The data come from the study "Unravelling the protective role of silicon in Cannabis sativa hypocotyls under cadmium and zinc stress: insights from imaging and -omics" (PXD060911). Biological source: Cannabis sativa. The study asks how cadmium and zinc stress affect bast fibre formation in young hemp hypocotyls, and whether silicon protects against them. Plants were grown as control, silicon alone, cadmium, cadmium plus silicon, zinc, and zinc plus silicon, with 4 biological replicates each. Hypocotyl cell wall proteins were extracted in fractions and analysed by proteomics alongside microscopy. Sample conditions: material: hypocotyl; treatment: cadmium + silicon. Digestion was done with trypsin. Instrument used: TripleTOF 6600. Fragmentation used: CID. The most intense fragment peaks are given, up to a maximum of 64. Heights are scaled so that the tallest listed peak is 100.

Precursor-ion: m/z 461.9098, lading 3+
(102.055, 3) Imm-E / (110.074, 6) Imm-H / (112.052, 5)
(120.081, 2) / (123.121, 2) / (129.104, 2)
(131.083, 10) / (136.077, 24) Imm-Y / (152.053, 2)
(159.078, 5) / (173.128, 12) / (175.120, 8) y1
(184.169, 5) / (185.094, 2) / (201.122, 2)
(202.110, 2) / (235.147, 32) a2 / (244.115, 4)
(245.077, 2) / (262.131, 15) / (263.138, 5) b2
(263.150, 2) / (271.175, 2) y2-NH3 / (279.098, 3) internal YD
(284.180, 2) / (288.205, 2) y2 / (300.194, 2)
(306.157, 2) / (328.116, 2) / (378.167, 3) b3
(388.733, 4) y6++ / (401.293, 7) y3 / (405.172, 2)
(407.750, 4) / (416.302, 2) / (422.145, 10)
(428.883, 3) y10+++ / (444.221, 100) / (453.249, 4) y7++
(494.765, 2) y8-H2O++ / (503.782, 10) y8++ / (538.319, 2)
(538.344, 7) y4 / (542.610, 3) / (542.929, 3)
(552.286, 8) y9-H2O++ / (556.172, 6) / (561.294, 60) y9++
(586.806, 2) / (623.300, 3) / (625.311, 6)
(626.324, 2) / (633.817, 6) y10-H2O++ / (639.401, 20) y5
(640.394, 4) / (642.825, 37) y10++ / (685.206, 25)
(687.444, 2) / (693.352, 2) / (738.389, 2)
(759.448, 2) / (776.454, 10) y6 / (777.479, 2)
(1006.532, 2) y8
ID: VYDTEHTHILR [confident]
Molecular formula: C61H94N18O19; Observed mass: 1382.708 Da; Residues the ladder does not order: none